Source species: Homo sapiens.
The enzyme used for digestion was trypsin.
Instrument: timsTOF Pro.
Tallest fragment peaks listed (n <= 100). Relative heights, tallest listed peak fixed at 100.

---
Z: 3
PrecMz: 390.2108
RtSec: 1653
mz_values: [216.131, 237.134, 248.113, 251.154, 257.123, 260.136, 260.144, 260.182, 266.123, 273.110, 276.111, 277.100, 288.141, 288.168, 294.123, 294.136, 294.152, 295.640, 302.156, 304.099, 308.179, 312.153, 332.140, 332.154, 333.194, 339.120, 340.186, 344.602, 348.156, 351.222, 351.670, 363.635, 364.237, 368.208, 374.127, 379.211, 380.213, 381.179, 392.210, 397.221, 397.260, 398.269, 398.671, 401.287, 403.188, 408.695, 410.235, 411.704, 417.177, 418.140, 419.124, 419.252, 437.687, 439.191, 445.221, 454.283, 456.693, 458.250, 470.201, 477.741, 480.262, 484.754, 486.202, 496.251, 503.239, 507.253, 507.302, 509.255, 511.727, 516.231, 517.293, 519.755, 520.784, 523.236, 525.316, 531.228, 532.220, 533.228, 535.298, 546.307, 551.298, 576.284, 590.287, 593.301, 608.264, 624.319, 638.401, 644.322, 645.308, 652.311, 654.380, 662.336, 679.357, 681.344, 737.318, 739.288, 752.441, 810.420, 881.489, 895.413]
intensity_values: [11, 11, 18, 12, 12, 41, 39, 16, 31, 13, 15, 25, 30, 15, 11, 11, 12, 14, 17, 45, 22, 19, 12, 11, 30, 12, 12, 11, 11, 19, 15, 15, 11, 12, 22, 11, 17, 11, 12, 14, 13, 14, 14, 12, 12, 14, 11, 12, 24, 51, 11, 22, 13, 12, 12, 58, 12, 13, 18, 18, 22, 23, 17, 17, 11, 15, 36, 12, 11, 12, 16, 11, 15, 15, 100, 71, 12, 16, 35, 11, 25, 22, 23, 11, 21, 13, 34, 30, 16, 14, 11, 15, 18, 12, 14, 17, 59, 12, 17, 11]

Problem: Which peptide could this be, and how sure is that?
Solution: LC(pam)ENIAGHLK [0.99]

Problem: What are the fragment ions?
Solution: 397.260 [y3], 454.283 [y4], 525.316 [y5], 638.401 [y6], 752.441 [y7], 881.489 [y8], 288.141 [b2], 417.177 [b3], 531.228 [b4], 644.322 [b5], 368.208 [y7-NH3++], 519.755 [y9-NH3++], 503.239 [b9-NH3++], 260.144 [a2], 379.211 [int(IAGH)], 418.140 [int(C(pam)EN)]

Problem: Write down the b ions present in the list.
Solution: b2, b3, b4 and b5.

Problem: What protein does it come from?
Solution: Catalase (CAT, P04040), residues 459 to 468; it is shared, with other genes numbering 1.

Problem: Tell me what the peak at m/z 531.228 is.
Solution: Peak at m/z 531.228, assigned b4: the first 4 residues (LCEN), charge 1+.